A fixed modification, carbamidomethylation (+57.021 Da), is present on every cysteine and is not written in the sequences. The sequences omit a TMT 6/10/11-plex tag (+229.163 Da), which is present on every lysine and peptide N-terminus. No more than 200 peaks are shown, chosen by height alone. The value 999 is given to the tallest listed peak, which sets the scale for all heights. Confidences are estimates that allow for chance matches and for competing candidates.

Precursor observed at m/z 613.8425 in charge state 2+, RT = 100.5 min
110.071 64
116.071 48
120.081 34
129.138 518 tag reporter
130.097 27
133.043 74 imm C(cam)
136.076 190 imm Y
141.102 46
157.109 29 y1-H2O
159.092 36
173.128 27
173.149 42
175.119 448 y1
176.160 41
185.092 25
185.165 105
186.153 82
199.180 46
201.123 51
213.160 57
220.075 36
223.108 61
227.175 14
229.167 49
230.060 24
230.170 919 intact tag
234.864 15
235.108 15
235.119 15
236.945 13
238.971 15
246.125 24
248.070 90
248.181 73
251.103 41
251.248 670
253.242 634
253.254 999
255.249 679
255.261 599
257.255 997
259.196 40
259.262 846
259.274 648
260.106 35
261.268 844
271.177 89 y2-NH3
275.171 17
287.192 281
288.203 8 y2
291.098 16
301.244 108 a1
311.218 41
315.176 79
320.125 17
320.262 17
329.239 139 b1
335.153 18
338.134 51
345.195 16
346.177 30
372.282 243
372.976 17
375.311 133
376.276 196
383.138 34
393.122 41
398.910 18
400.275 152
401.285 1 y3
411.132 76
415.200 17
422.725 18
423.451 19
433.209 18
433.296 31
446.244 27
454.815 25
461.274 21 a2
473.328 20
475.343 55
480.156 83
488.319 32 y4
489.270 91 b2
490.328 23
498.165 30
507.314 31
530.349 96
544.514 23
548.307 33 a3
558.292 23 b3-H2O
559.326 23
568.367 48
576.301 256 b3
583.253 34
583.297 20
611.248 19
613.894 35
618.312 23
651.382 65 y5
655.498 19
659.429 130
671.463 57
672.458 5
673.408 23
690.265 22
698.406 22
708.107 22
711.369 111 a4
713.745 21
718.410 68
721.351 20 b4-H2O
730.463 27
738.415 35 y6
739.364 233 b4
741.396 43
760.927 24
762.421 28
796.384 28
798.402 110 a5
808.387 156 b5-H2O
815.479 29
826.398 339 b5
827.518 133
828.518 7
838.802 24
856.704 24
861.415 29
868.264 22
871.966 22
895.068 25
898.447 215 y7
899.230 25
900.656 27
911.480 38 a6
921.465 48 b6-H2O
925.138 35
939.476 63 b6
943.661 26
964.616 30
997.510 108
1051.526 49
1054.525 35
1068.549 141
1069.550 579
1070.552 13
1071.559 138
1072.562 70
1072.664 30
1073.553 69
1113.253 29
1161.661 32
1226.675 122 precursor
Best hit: VCSYSLIR - 0.99
Modified residues: only the fixed ones
Elemental formula: C51[13C]4H92N13[15N]O15S
Theoretical neutral mass: 1225.6692 Da
Error: +1.0 ppm
Bonds covered: 7 of 7
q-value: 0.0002
Taxon: Mytilus galloprovincialis
Neutral mass: 1225.670 Da
Order not fixed by the main ion series: none

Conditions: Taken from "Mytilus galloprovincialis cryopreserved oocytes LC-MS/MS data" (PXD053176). Organism of origin: Mytilus galloprovincialis. Conditions of this sample: material: oocytes; multiplexed conditions: seawater control, DMSO 1.5 M, ethylene glycol 1.5 M, each cryoprotectant with flash freezing or monitored slow freezing; fraction: 6. Proteins were proteolysed with trypsin. Acquisition instrument: LTQ Orbitrap Elite.